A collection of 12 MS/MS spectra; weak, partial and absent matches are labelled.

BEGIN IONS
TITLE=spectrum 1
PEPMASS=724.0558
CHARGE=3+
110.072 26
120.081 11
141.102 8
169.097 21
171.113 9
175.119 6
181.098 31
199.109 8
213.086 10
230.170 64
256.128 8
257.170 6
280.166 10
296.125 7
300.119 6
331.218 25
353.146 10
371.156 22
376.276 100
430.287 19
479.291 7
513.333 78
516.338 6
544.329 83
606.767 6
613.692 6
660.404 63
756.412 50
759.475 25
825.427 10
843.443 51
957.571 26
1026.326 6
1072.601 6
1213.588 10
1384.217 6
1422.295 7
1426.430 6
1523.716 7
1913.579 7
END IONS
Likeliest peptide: [+229.1629]-TVNPDSPASDPTVFHK[+229.1629], confident, 99%
Monoisotopic mass: 2169.1472 Da
Explained intensity: 90%
Protein: Non-receptor tyrosine-protein kinase TYK2 (TYK2, P29597)
Fragment matches:
m/z 110.072: imm H
m/z 120.081: imm F
m/z 141.102: int. PA-CO
m/z 169.097: int. PA
m/z 171.113: int. PT-CO
m/z 181.098: int. PT-H2O
m/z 199.109: int. PT
m/z 213.086: int. PD
m/z 230.170: tag ion
m/z 256.128: int. SPA
m/z 257.170: y2^2+
m/z 300.119: int. PDS
m/z 331.218: b1
m/z 371.156: int. DSPA
m/z 376.276: y1
m/z 430.287: b2
m/z 479.291: y6^2+
m/z 513.333: y2
m/z 516.338: a3
m/z 544.329: b3
m/z 660.404: y3
m/z 756.412: b5
m/z 759.475: y4
m/z 825.427: b6-H2O
m/z 843.443: b6
m/z 957.571: y6
m/z 1072.601: y7
m/z 1213.588: b10

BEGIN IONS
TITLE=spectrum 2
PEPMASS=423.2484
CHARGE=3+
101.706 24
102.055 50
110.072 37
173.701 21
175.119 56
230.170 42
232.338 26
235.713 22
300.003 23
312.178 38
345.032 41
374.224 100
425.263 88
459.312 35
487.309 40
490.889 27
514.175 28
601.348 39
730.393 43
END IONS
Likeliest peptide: [+229.1629]-GSLNELLHR, confident, 99%
Monoisotopic mass: 1266.7247 Da
Explained intensity: 73%
Protein: Receptor-interacting serine/threonine-protein kinase 2 (RIPK2, O43353)
Fragment matches:
m/z 102.055: imm E
m/z 110.072: imm H
m/z 175.119: y1
m/z 230.170: tag ion
m/z 312.178: y2
m/z 374.224: b2
m/z 425.263: y3
m/z 459.312: a3
m/z 487.309: b3
m/z 601.348: b4
m/z 730.393: b5

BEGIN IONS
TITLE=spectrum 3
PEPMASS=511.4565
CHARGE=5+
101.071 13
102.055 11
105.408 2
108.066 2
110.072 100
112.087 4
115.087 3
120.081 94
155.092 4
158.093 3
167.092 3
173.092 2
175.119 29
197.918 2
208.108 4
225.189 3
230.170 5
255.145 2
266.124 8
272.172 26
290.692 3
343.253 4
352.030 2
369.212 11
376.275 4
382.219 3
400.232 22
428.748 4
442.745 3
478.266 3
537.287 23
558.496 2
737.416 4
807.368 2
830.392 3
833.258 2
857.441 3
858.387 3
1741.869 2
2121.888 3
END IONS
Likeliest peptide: [+229.1629]-LH[+57.0215]AEFAAERDWEQFHQPR, likely, 70%
Fragment matches:
m/z 101.071: imm Q
m/z 102.055: imm E
m/z 110.072: imm H
m/z 112.087: imm R-NH3
m/z 120.081: imm F
m/z 158.093: y1-NH3
m/z 175.119: y1
m/z 230.170: tag ion
m/z 255.145: y2-NH3
m/z 266.124: int. H[+57.0215]A
m/z 272.172: y2
m/z 343.253: b1
m/z 369.212: b4^2+
m/z 382.219: y3-H2O
m/z 400.232: y3
m/z 442.745: b5^2+
m/z 478.266: b6^2+
m/z 537.287: y4
m/z 737.416: b4
m/z 1741.869: b12

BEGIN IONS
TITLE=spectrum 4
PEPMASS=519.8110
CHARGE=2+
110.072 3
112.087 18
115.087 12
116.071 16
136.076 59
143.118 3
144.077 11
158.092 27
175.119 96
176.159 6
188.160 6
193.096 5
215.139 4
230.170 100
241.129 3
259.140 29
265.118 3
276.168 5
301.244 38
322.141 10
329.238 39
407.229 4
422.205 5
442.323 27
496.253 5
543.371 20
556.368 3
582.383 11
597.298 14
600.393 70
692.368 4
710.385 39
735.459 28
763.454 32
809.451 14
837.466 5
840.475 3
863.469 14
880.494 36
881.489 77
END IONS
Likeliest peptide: [+229.1629]-VLTGYTR, confident, 99%
Monoisotopic mass: 1037.6072 Da
Explained intensity: 76%
Protein: Pyridoxal kinase (PDXK, O00764)
Fragment matches:
m/z 112.087: imm R-NH3
m/z 136.076: imm Y
m/z 158.092: y1-NH3
m/z 175.119: y1
m/z 215.139: int. LT
m/z 230.170: tag ion
m/z 259.140: y2-NH3
m/z 265.118: int. YT
m/z 276.168: y2
m/z 301.244: a1
m/z 322.141: int. TGY
m/z 329.238: b1
m/z 422.205: y3-NH3
m/z 442.323: b2
m/z 496.253: y4
m/z 543.371: b3
m/z 582.383: b4-H2O
m/z 597.298: y5
m/z 600.393: b4
m/z 692.368: y6-H2O
m/z 710.385: y6
m/z 735.459: a5
m/z 763.454: b5

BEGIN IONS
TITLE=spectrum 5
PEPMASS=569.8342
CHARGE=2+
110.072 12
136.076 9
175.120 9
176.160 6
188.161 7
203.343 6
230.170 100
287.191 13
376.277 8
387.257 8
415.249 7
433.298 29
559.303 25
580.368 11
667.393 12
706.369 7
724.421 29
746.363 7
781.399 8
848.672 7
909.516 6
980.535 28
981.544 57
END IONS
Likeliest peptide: [+229.1629]-GQGSFGK[+229.1629], confident, 99%
Monoisotopic mass: 1137.6548 Da
Explained intensity: 62%
Fragment matches:
m/z 230.170: tag ion
m/z 287.191: b1
m/z 376.277: y1
m/z 387.257: a2
m/z 415.249: b2
m/z 433.298: y2
m/z 559.303: b4
m/z 580.368: y3
m/z 667.393: y4
m/z 706.369: b5
m/z 724.421: y5
m/z 746.363: b6-NH3

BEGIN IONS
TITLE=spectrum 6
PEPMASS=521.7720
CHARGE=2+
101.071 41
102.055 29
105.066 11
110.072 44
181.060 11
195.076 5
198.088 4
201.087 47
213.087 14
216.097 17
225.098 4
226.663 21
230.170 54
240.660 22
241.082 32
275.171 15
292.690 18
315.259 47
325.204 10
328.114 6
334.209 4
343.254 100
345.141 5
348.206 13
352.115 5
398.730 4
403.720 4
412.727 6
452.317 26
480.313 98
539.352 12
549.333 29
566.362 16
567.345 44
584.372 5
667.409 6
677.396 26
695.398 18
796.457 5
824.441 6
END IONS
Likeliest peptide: [+229.1629]-IHSQEEA, probable, 90%
Monoisotopic mass: 1041.5294 Da
Explained intensity: 77%
Protein: Pyridoxal kinase (PDXK, O00764)
Fragment matches:
m/z 101.071: imm Q
m/z 102.055: imm E
m/z 110.072: imm H
m/z 198.088: int. SQ-H2O
m/z 201.087: y2-H2O
m/z 216.097: int. SQ
m/z 225.098: int. HS
m/z 230.170: tag ion
m/z 315.259: a1
m/z 343.254: b1
m/z 345.141: int. SQE
m/z 348.206: b4^2+
m/z 403.720: b5-H2O^2+
m/z 412.727: b5^2+
m/z 452.317: a2
m/z 480.313: b2
m/z 539.352: a3
m/z 549.333: b3-H2O
m/z 567.345: b3
m/z 667.409: a4
m/z 677.396: b4-H2O
m/z 695.398: b4
m/z 824.441: b5

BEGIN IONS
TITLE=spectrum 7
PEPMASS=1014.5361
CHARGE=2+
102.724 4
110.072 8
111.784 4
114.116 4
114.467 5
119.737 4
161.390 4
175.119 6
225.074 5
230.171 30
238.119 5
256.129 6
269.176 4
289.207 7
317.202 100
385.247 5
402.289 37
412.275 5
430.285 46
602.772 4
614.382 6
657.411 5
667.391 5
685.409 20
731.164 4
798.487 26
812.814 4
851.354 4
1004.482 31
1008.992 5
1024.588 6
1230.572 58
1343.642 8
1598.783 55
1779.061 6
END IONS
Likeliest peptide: [+229.1629]-SIPSALPEPMTASEAAAR, probable, 90%
Monoisotopic mass: 2027.0560 Da
Explained intensity: 83%
Protein: BMP-2-inducible protein kinase (BMP2K, Q9NSY1)
Fragment matches:
m/z 175.119: y1
m/z 230.171: tag ion
m/z 238.119: int. PSA-H2O
m/z 256.129: int. PSA
m/z 289.207: a1
m/z 317.202: b1
m/z 402.289: a2
m/z 412.275: b2-H2O
m/z 430.285: b2
m/z 657.411: a5
m/z 667.391: b5-H2O
m/z 685.409: b5
m/z 798.487: b6
m/z 1004.482: y10
m/z 1024.588: b8
m/z 1230.572: y12
m/z 1598.783: y16

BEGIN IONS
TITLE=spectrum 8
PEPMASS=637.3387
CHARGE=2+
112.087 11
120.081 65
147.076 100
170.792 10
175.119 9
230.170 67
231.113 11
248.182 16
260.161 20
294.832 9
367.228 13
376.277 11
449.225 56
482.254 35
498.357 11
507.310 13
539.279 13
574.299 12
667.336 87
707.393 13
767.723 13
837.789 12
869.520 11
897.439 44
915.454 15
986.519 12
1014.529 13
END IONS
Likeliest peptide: [+229.1629]-HDGQFTVIQ, confident, 99%
Monoisotopic mass: 1272.6665 Da
Explained intensity: 75%
Protein: Ephrin type-A receptor 7 (EPHA7, Q15375)
Fragment matches:
m/z 120.081: imm F
m/z 147.076: y1
m/z 230.170: tag ion
m/z 260.161: y2
m/z 367.228: b1
m/z 449.225: b6-H2O^2+
m/z 482.254: b2
m/z 539.279: b3
m/z 667.336: b4
m/z 897.439: b6-H2O
m/z 915.454: b6
m/z 1014.529: b7

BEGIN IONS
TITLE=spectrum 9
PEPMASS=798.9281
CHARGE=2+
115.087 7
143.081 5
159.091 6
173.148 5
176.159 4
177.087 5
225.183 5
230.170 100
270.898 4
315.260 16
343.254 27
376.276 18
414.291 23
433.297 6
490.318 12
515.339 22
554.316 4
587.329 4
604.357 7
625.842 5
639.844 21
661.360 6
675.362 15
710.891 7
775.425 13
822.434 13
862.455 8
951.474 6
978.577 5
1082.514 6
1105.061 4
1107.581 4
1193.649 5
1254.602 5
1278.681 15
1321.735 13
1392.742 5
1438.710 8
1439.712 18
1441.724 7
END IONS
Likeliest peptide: [+229.1629]-LATMESMNGGK[+229.1629], confident, 99%
Monoisotopic mass: 1595.8417 Da
Explained intensity: 61%
Protein: Aldehyde dehydrogenase 1A1 (ALDH1A1, P00352)
Fragment matches:
m/z 230.170: tag ion
m/z 315.260: a1
m/z 343.254: b1
m/z 376.276: y1
m/z 414.291: b2
m/z 433.297: y2
m/z 490.318: y3
m/z 515.339: b3
m/z 587.329: y4-NH3
m/z 604.357: y4
m/z 775.425: b5
m/z 822.434: y6
m/z 862.455: b6
m/z 951.474: y7
m/z 1082.514: y8
m/z 1254.602: y10

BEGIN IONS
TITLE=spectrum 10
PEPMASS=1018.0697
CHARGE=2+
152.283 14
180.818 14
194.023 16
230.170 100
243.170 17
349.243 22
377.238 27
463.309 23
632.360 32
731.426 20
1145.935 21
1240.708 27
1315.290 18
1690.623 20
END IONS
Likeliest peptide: [+229.1629]-FPASVPM[+15.9949]GAQDLISK[+229.1629], probable, 85%
Monoisotopic mass: 2034.1225 Da
Explained intensity: 68%
Protein: Aurora kinase B (AURKB, Q96GD4)
Fragment matches:
m/z 230.170: tag ion
m/z 349.243: a1
m/z 377.238: b1
m/z 463.309: y2
m/z 632.360: b4
m/z 731.426: b5
m/z 1240.708: y10-CH4SO

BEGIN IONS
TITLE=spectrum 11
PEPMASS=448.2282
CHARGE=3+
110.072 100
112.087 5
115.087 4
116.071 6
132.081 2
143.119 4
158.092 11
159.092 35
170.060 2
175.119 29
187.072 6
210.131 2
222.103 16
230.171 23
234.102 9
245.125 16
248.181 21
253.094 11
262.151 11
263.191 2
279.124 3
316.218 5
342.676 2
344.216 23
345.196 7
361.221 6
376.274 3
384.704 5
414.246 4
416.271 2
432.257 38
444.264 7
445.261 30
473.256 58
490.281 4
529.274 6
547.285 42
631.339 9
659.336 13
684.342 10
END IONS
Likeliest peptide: [+229.1629]-NEWHDAVSR, confident, 99%
Monoisotopic mass: 1341.6629 Da
Explained intensity: 83%
Protein: Aldehyde dehydrogenase, mitochondrial (ALDH2, P05091)
Fragment matches:
m/z 110.072: imm H
m/z 112.087: imm R-NH3
m/z 158.092: y1-NH3
m/z 159.092: imm W
m/z 175.119: y1
m/z 187.072: int. DA
m/z 230.171: tag ion
m/z 245.125: y2-NH3
m/z 253.094: int. HD
m/z 262.151: y2
m/z 316.218: a1
m/z 342.676: y6^2+
m/z 344.216: b1
m/z 361.221: y3
m/z 414.246: y4-H2O
m/z 432.257: y4
m/z 445.261: a2
m/z 473.256: b2
m/z 529.274: y5-H2O
m/z 547.285: y5
m/z 631.339: a3
m/z 659.336: b3
m/z 684.342: y6

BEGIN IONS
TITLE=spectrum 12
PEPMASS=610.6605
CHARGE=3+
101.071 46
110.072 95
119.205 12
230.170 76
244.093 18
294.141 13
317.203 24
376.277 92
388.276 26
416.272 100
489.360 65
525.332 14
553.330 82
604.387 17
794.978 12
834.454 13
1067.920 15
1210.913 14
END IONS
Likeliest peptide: [+229.1629]-SVHQDLSDDDIK[+229.1629], confident, 99%
Monoisotopic mass: 1828.9573 Da
Explained intensity: 89%
Protein: Poly(U)-binding-splicing factor PUF60 (PUF60, Q9UHX1)
Fragment matches:
m/z 101.071: imm Q
m/z 110.072: imm H
m/z 230.170: tag ion
m/z 244.093: int. QD
m/z 317.203: b1
m/z 376.277: y1
m/z 388.276: a2
m/z 416.272: b2
m/z 489.360: y2
m/z 525.332: a3
m/z 553.330: b3
m/z 604.387: y3

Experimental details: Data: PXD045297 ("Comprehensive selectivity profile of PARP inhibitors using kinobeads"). Species sampled: Homo sapiens. Kinobeads competition pull-down with PARP inhibitors (olaparib, talazoparib, niraparib) in a lysate mix of human cell lines and placenta, in a 9-point dose-response with TMT quantification. The aim is to find kinase off-targets of each inhibitor. Cleavage enzyme: trypsin.